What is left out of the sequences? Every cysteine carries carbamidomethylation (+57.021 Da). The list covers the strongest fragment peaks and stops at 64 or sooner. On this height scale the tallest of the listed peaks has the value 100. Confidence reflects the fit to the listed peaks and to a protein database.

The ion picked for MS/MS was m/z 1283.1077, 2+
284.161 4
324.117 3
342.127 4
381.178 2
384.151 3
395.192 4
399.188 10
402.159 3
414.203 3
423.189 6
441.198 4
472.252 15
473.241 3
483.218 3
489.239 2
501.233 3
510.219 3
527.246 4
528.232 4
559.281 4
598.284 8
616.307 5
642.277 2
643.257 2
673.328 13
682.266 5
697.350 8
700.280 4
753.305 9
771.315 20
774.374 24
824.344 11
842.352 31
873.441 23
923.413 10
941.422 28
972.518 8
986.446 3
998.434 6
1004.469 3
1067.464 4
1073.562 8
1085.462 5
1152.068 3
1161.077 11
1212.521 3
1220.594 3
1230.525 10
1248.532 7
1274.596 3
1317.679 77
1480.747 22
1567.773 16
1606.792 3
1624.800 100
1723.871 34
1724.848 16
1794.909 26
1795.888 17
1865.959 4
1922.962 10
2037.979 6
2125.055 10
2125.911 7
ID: EDPVSDGAAVGSYPFTVVTGGSPEAR (99%)
PTMs: none
Elemental formula: C111H169N29O41
Theoretical neutral mass: 2564.2031 Da
Precursor mass error: -0.9 ppm
Backbone bonds with an ion: 20 of 25
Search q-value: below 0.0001
Source protein: Uncharacterized protein (MXAN_5046, Q1D2C2)
Position in protein: 91-116
Observed mass: 2564.201 Da
Identified fragments: 1624.80 [y16] | 1317.68 [y13] | 1723.87 [y17] | 842.35 [b9] | 941.42 [b10] | 1794.91 [y18] | 774.37 [y8] | 873.44 [y9] | 1480.75 [y14] | 771.32 [b8] | 1567.77 [y15] | 472.25 [y4] | 673.33 [y7] | 1161.08 [y24(2+)] | 824.34 [b9-18] | 399.19 [internal DPVS] | 1922.96 [y20] | 923.41 [b10-18] | 1230.53 [b13-18] | 753.31 [b8-18] | 1073.56 [y11] | 972.52 [y10] | 1248.53 [b13] | 2037.98 [y21] | 423.19 [b4-18] | 998.43 [b11] | 682.27 [b7-18] | 1085.46 [b12] | 616.31 [y6] | 1865.96 [y19] | 441.20 [b4] | 559.28 [y5] | 284.16 [internal PVS] | 700.28 [b7] | 1067.46 [b12-18] | 528.23 [b5] | 342.13 [b3] | 527.25 [internal PVSDGA] | 324.12 [b3-18] | 510.22 [b5-18] | 1606.79 [y16-18] | 1152.07 [y24-18(2+)] | 1274.60 [p-17(2+)] | 643.26 [b6]

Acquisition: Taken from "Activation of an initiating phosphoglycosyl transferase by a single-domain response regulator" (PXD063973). The origin of the sample is Myxococcus xanthus DK 1622. The sample: strain: DK1622 background; material: cells. Digestion enzyme: trypsin. Spectra were recorded on Orbitrap Exploris 480 using HCD fragmentation.